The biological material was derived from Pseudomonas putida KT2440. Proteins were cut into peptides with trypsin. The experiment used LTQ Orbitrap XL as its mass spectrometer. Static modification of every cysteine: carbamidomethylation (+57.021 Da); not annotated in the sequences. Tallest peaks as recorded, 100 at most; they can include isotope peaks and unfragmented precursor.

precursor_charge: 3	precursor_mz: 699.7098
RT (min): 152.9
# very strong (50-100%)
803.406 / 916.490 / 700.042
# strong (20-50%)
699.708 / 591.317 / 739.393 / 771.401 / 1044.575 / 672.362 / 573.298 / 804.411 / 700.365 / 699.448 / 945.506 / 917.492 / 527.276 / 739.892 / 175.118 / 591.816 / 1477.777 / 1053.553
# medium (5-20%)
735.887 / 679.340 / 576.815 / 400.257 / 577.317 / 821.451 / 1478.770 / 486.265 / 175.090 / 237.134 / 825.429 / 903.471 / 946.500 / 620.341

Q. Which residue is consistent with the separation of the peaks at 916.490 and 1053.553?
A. Here the gap is 137.063, a match for histidine (H) with its residue mass of 137.059.

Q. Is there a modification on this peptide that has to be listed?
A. None.

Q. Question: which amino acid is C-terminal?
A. Arginine (R)

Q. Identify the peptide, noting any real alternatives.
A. KYGVTAPIDVHLMVSPVDR [very high]

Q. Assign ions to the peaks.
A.
m/z 175.118: y1
m/z 486.265: y4
m/z 573.298: y5
m/z 672.362: y6
m/z 803.406: y7
m/z 916.490: y8
m/z 1053.553: y9
m/z 527.276: y9++
m/z 576.815: y10++
m/z 1477.777: y13
m/z 739.393: y13++
m/z 825.429: y15++
m/z 903.471: y17++
m/z 620.341: b6
m/z 945.506: b9
m/z 1044.575: b10
m/z 591.317: b11++
m/z 699.708: p+++
m/z 237.134: VH internal
m/z 577.317: y10++ M+1
m/z 591.816: b11++ M+1
m/z 700.042: p+++ M+1
m/z 739.892: y13++ M+1
m/z 804.411: y7 M+1
m/z 917.492: y8 M+1
m/z 1478.770: y13 M+1